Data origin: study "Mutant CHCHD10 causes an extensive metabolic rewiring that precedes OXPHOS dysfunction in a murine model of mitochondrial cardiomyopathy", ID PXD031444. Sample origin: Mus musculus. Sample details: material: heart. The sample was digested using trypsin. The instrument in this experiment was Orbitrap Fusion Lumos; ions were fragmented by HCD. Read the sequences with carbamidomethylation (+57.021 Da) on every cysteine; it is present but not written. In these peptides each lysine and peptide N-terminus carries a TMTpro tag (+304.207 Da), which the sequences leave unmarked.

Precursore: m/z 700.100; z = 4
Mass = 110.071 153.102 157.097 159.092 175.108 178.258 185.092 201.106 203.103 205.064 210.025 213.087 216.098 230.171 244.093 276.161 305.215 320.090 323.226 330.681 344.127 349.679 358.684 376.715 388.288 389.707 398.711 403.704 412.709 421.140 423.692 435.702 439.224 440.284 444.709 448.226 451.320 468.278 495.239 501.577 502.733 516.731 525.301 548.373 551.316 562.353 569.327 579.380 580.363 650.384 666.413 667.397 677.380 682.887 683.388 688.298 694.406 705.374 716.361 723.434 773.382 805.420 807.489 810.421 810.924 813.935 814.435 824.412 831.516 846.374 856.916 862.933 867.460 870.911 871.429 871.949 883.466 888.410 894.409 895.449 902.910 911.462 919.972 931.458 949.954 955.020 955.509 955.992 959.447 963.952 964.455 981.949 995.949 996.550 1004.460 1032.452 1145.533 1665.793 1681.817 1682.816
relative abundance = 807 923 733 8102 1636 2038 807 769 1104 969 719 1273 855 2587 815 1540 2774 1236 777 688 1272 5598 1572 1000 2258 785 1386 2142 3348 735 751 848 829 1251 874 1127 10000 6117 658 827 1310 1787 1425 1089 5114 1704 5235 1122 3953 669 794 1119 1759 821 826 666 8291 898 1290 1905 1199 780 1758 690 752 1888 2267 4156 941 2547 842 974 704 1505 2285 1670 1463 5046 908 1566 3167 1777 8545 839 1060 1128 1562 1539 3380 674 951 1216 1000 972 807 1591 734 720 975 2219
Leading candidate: YTM(+15.99)GDAPDFDRSQWLNEK
Probability: 0.99
Theoretical neutral mass: 2796.3674 Da; Bonds covered: 13 of 17; Order taken from the database: P7-D8, F9-D10, R11-Q13
What each peak is:
159.092	imm W
185.092	PD-CO internal
205.064	M(+15.99)G internal
213.087	PD internal
216.098	SQ internal
244.093	NE internal
305.215	intact tag
320.090	M(+15.99)GD internal
421.140	TM(+15.99)GD internal
440.284	a1+
451.320	y1+
468.278	b1+
551.316	b2-H2O+
562.353	y2-H2O+
569.327	b2+
580.363	y2+
677.380	y3-NH3+
682.887	y8++
683.388	y8++ iso1
694.406	y3+
716.361	b3+
773.382	b4+
805.420	y10-NH3++
807.489	y4+
813.935	y10++
814.435	y10++ iso1
824.412	b5-CH4SO+
862.933	y11-NH3++
888.410	b5+
895.449	b6-CH4SO+
902.910	b13++
911.462	y12-NH3++
919.972	y12++
931.458	a6+
959.447	b6+
995.949	b14++